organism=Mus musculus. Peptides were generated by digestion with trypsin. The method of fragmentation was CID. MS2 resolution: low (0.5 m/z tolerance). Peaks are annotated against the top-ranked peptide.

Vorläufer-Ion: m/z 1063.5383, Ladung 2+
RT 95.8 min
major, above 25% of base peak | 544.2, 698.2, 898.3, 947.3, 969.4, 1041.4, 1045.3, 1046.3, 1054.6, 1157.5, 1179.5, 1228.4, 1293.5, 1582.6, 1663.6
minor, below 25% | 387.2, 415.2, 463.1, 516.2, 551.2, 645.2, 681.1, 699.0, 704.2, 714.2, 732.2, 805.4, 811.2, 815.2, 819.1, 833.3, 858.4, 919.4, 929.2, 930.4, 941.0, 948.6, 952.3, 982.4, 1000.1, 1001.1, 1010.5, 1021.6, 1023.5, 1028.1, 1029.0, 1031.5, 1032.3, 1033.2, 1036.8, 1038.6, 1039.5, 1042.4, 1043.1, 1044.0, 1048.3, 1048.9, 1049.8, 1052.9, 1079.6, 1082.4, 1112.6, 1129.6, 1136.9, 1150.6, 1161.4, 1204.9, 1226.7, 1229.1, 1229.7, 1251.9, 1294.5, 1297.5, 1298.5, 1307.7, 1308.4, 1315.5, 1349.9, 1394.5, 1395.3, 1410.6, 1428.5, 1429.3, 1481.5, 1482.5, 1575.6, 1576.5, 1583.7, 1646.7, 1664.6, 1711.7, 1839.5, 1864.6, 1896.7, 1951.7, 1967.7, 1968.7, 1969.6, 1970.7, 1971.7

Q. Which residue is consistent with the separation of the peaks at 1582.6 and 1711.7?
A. They sit 129.1 apart, and that matches glutamate (E) (residue mass 129.0).

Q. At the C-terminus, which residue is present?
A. That is arginine (R).

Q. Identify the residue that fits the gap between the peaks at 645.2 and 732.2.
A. The gap comes to 87.0. The residue that fits is serine (S), residue mass 87.0.

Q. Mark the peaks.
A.
551.2 → y(4)
698.2 → y(5)
811.2 → y(6)
898.3 → y(7)
969.4 → y(8)
1082.4 → y(9)
1179.5 → y(10)
1293.5 → y(11)
1394.5 → y(12)
1481.5 → y(13)
1582.6 → y(14)
1711.7 → y(15)
415.2 → b(2)
544.2 → b(3)
645.2 → b(4)
732.2 → b(5)
833.3 → b(6)
947.3 → b(7)
1157.5 → b(9)
1228.4 → b(10)
1315.5 → b(11)
1428.5 → b(12)
1575.6 → b(13)
1646.7 → b(14)
1951.7 → b(16)
681.1 → y(5)-NH3
952.3 → y(8)-NH3
1161.4 → y(10)-H2O
714.2 → b(5)-H2O
815.2 → b(6)-H2O
929.2 → b(7)-H2O
1297.5 → b(11)-H2O
1298.5 → b(11)-NH3
1410.6 → b(12)-H2O
387.2 → a(2)
516.2 → a(3)
704.2 → a(5)
919.4 → a(7)
1054.6 → p-H2O^2
1294.5 → y(11) 13C
1395.3 → y(12) 13C
1429.3 → b(12) 13C
1482.5 → y(13) 13C
1576.5 → b(13) 13C
1583.7 → y(14) 13C

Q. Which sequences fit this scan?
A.
  (tmt)-GQETSTNPIASIFAW(diox)SR - strong, 90%

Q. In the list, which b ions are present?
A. b2, b3, b4, b5, b6, b7, b9, b10, b11, b12, b13, b14 and b16.